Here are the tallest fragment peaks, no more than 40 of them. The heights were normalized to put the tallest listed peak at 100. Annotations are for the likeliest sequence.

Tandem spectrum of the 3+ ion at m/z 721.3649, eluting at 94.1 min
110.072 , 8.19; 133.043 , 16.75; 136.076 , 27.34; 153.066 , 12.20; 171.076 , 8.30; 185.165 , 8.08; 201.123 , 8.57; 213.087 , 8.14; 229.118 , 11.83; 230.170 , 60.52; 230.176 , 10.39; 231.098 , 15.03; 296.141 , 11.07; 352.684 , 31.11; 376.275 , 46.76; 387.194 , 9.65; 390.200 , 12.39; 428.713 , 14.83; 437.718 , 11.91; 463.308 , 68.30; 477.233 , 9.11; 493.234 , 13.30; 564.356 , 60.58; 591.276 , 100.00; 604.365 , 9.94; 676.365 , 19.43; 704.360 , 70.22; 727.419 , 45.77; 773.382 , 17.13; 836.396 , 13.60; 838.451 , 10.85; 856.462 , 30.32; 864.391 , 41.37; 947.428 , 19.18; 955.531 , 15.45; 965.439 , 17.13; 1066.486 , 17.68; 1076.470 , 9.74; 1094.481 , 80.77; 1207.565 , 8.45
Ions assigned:
m/z 591.276: b3
m/z 1094.481: b7
m/z 704.360: b4
m/z 463.308: y2
m/z 564.356: y3
m/z 230.170: cleaved tag
m/z 376.275: y1
m/z 727.419: y4
m/z 864.391: b5
m/z 856.462: y5
m/z 136.076: imm. Y
m/z 676.365: a4
m/z 947.428: b6-H2O
m/z 1066.486: a7
m/z 965.439: b6
m/z 133.043: imm. C(cam)
m/z 955.531: y6
m/z 231.098: int(TE)
m/z 836.396: a5
m/z 390.200: b1
m/z 229.118: int(VE)
m/z 838.451: y5-H2O
m/z 1076.470: b7-H2O
m/z 477.233: b2
m/z 201.123: int(VE-CO)
m/z 1207.565: b8
m/z 213.087: int(TE-H2O)
Candidates: {"[TMT6plex]-C[Carbamidomethyl]SNLC[Carbamidomethyl]TEIVEYTSK[TMT6plex]": "almost certain"}
Calculated monoisotopic mass: 2161.0801 Da | Precursor mass error: -3.3 ppm | Intensity explained: 84% | From protein: Ribonucleoside-diphosphate reductase large subunit (RRM1, P23921) | Residues: 425-438 | Organism: Homo sapiens | Order not shown by the fragments: none

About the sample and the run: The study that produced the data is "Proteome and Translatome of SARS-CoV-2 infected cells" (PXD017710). In terms of species, the sample is from Homo sapiens. Experimental condition: run type: fraction series; material: cells; fraction: 4. The proteins underwent trypsin digestion. The fragmentation method was HCD, and the measurements were made on Q Exactive HF.